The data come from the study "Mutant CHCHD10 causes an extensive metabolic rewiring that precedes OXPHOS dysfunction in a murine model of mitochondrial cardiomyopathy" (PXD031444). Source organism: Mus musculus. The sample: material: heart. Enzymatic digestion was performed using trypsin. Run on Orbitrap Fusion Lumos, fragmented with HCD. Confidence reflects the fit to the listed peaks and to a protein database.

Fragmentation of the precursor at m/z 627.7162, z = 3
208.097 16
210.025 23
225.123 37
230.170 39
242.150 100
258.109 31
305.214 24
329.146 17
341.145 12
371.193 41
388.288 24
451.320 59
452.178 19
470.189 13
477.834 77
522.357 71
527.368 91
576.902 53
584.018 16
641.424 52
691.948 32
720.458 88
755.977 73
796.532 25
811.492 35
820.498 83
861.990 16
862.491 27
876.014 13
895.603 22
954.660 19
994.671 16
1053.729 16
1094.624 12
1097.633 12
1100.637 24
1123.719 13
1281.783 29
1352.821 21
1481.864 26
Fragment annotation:
451.320 y1 +K[TMTpro]
522.357 y2 +A
954.660 y3 +K[TMTpro]
477.834 y3^2
1053.729 y4 +V
527.368 y4^2
576.902 y5^2 +V
641.424 y6^2 +E
691.948 y7^2 +T
720.458 y8^2 +G
755.977 y9^2 +A
820.498 y10^2 +E
242.150 b2 +IQ
371.193 b3 +E
811.492 y10-H2O^2
876.014 y11-NH3^2
225.123 b2-NH3
258.109 internal QE
329.146 internal QEA
305.214 cleaved tag
Candidates:
1. IQEAGTEVVK[TMTpro]AK[TMTpro] (near certain)
Calculated mass: 1880.1228 Da | Explained intensity: 71% | Bond coverage: 10 of 11 | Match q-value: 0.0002 | Source protein: Malate dehydrogenase, mitochondrial (Mdh2, P08249) | Neutral mass: 1880.127 Da